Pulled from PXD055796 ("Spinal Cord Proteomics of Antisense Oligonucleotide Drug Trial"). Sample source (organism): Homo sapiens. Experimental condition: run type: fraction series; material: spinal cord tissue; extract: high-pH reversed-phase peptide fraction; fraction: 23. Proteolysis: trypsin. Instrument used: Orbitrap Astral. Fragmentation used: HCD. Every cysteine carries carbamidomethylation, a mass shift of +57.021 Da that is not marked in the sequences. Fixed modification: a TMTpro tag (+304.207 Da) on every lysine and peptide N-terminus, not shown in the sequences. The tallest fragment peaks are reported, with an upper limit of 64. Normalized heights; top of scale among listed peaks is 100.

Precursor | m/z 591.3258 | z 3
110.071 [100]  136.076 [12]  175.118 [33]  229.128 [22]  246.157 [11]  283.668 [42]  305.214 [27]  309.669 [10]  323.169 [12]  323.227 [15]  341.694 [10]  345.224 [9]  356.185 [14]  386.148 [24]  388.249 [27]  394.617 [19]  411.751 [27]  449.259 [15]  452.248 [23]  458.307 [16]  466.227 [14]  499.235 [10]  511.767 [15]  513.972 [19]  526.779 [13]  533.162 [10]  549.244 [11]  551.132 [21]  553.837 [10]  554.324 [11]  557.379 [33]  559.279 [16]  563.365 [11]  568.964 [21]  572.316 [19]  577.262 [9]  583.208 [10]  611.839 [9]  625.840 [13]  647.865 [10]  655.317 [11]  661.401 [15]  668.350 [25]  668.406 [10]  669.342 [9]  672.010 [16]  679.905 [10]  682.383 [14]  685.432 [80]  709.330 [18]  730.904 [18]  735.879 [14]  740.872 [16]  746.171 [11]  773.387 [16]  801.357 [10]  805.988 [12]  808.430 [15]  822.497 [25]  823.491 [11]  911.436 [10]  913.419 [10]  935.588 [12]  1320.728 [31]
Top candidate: M[Oxidation]PCQLHQVIVAR (99%)
Formula: C70[13C]7H131N21[15N]2O20S2
Precursor error: -0.1 ppm
Matched intensity: 45%
Cleavages seen: 10 of 11
Organism: Homo sapiens
Stretches of unproven order: P2-C3
Ion assignments:
  110.071 imm. H
  175.118 y1
  229.128 y2-NH3
  246.157 y2
  305.214 tag ion
  345.224 y3
  386.148 internal-PCQ
  411.751 y7++
  452.248 b1
  458.307 y4
  499.235 internal-PCQL
  557.379 y5
  668.406 y6-NH3
  685.432 y6
  709.330 b3
  773.387 b4-CH4SO
  822.497 y7
  935.588 y8
  1320.728 y11